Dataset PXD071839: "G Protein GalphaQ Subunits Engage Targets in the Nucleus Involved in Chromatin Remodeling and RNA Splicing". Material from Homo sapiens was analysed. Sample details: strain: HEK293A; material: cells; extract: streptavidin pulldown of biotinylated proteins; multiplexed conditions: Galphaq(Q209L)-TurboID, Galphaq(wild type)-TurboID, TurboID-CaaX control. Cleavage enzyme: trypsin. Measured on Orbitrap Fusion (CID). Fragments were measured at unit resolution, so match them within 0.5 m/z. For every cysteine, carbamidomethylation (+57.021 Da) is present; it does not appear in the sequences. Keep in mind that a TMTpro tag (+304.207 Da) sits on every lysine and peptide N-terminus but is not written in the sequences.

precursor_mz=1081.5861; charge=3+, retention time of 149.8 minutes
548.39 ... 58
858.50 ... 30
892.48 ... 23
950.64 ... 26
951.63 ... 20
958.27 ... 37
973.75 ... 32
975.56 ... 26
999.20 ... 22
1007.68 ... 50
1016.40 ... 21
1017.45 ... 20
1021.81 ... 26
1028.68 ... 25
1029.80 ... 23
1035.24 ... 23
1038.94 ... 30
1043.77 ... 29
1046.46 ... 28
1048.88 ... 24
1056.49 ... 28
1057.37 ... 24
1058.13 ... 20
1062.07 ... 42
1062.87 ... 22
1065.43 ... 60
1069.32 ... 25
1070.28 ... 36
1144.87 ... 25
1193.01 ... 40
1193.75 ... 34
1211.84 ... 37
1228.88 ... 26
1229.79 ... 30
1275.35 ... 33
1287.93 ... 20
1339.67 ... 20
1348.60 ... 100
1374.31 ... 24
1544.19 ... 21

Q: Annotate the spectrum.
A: b21++ at 1348.60; y2 at 548.39; b7 or b16++ at 1007.68; b19++ at 1193.01; b15++ at 958.27; y15++ at 1070.28; y5 at 973.75; y7 at 1229.79; y4 at 858.50; y18++ at 1228.88; b6 at 950.64; b14++ at 892.48

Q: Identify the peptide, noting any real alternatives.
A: AIANLYGPLMALNHMVQQDYFPK
ID confidence: confident

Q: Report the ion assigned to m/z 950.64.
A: The peak at m/z 950.64 belongs to b6, i.e. the first 6 residues (AIANLY), charge 1+.